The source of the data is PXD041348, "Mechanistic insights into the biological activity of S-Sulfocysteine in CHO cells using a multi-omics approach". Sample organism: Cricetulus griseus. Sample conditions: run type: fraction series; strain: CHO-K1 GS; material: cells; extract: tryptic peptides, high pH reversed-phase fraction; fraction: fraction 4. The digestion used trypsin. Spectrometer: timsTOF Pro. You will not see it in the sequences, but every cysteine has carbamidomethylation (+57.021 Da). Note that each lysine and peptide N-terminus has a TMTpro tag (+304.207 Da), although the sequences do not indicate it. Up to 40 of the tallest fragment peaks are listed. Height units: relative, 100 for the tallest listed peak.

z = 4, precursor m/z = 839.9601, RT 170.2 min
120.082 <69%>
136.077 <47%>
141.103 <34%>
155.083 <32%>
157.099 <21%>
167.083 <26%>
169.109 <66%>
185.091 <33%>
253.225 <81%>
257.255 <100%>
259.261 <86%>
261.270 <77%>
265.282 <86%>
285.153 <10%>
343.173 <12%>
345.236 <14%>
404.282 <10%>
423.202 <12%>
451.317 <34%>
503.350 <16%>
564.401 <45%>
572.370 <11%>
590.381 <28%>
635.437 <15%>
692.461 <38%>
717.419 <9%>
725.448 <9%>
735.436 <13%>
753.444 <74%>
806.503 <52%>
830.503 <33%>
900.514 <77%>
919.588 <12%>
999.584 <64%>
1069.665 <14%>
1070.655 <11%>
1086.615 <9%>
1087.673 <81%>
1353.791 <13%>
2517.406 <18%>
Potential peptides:
#1 VVSYFVSGCDPSIMGIGPVPAINGALK: 99%
Modified residues: only the fixed ones
Calculated mass: 3355.8169 Da
Precursor error: -1.7 ppm
Backbone bonds with an ion: 14 of 26
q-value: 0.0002
Fragment matches: 451.317 (y1); 564.401 (y2); 635.437 (y3); 692.461 (y4); 806.503 (y5); 919.588 (y6); 1087.673 (y8); 404.282 (b1); 503.350 (b2); 590.381 (b3); 753.444 (b4); 900.514 (b5); 999.584 (b6); 1086.615 (b7); 1070.655 (y8-NH3); 572.370 (b3-H2O); 735.436 (b4-H2O); 725.448 (a4); 155.083 (int(GP)); 167.083 (int(PS-H2O)); 185.091 (int(PS)); 285.153 (int(ING)); 120.082 (imm. F); 136.077 (imm. Y)